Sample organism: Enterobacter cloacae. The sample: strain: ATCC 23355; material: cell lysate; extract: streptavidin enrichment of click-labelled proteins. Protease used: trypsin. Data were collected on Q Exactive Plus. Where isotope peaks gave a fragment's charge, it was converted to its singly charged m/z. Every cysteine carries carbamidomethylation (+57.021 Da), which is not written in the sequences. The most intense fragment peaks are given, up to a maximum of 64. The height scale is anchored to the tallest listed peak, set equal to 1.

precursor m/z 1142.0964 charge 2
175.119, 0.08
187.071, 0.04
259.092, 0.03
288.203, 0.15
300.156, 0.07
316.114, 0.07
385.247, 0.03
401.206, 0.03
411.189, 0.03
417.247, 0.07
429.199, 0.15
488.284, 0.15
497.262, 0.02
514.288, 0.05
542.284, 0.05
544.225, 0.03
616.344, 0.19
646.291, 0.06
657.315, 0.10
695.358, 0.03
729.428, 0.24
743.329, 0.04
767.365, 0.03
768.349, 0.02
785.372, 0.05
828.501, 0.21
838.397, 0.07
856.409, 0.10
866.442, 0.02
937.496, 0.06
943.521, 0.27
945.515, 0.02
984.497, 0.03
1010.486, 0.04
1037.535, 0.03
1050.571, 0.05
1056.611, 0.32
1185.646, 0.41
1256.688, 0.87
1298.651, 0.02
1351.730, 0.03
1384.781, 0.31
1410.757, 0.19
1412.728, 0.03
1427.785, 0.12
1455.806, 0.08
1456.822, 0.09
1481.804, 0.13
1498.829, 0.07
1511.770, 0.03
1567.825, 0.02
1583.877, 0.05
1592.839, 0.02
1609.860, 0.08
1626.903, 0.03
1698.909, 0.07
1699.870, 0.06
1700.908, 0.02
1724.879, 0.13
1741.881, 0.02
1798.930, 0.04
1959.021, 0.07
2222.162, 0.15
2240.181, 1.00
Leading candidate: LGEELDQAK[+43.0058]AELDVLQAEIR
Assignment confidence: fairly high
Not ruled out: none close
Mods: carbamylation on K9; Theoretical neutral mass: 2282.1754 Da; Error: +1.2 ppm; Matched intensity: 64%; Species: Enterobacter cloacae; Residues whose order the peaks leave open: L1-E3
Peak identities:
175.12: y(1)
187.07: internal-GE
259.09: internal-EE
288.20: y(2)
300.16: b(3)
316.11: internal-GEE
401.21: a(4)
411.19: b(4)-H2O
417.25: y(3)
429.20: b(4)
488.28: y(4)
514.29: a(5)
542.28: b(5)
616.34: y(5)
657.32: b(6)
729.43: y(6)
767.37: b(7)-H2O
768.35: b(7)-NH3
785.37: b(7)
828.50: y(7)
838.40: b(8)-H2O
856.41: b(8)
943.52: y(8)
1010.49: b(9)-NH3
1056.61: y(9)
1185.65: y(10)
1256.69: y(11)
1410.76: y(12)-NH3
1427.79: y(12)
1481.80: y(13)-NH3
1498.83: y(13)
1609.86: y(14)-NH3
1626.90: y(14)
1724.88: y(15)-NH3